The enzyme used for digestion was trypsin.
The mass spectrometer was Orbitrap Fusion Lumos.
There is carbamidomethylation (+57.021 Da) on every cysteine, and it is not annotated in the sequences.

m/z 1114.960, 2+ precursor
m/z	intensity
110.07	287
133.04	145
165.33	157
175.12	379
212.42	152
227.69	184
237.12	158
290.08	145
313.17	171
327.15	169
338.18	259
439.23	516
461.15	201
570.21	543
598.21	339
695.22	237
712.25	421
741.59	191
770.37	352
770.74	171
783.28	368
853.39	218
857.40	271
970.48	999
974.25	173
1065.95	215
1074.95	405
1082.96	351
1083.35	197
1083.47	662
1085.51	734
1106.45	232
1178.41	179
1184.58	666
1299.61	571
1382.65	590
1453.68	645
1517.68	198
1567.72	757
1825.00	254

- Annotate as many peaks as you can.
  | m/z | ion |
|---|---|
| 175.12 | y1 |
| 338.18 | y2 |
| 439.23 | y3 |
| 770.37 | y6 |
| 857.40 | y7 |
| 970.48 | y8 |
| 1085.51 | y9 |
| 1184.58 | y10 |
| 1299.61 | y11 |
| 1517.68 | y13 |
| 290.08 | b2 |
| 461.15 | b4 |
| 598.21 | b5 |
| 712.25 | b6 |
| 783.28 | b7 |
| 1382.65 | y12-CH4SO |
| 1453.68 | y13-CH4SO |
| 1567.72 | y14-CH4SO |
| 695.22 | b6-NH3 |
| 133.04 | a1 |
| 570.21 | a5 |
| 1082.96 | p-CH4SO^2 |
| 1106.45 | p-NH3^2 |
| 110.07 | Imm-H |
| 1083.47 | p-CH4SO^2 isotope |

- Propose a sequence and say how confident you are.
  CENGHNAM(+15.99)DVDLSTTETYR
Probability: 99%

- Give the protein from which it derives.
  tRNA-2-methylthio-N(6)-dimethylallyladenosine synthase (miaB, A0A2D3LRG5), residues 136 to 154.

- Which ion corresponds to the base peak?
  Ion y8 is the peak at m/z 970.48: the last 8 residues (LSTTETYR), charge 1+.

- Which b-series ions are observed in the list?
  b2, b4, b5, b6 and b7.